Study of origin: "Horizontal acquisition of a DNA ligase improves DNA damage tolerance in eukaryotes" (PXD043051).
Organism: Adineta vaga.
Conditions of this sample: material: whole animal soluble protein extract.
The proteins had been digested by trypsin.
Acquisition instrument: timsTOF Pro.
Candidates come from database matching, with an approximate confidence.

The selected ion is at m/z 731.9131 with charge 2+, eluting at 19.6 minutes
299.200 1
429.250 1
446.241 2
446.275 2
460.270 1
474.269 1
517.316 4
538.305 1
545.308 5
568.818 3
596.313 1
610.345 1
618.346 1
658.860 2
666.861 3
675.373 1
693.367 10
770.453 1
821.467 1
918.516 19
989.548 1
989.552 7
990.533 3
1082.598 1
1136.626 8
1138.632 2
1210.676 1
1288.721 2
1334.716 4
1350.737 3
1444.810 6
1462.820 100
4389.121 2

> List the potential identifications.
LGGVFAPKPSAGPHK, 0.99

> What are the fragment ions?
596.313: y6; 693.367: y7; 821.467: y8; 918.516: y9; 989.552: y10; 1136.626: y11; 568.818: y11(2+); 618.346: y12(2+); 675.373: y14(2+); 474.269: b5; 545.308: b6; 770.453: b8; 1082.598: b12; 658.860: b14(2+); 666.861: y14-NH3(2+); 446.275: a5; 517.316: a6; 1462.820: precursor

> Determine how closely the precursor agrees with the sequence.
Error in ppm: +1.6 (calculated m/z 731.9119).

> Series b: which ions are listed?
b5, b6, b8, b12 and b14.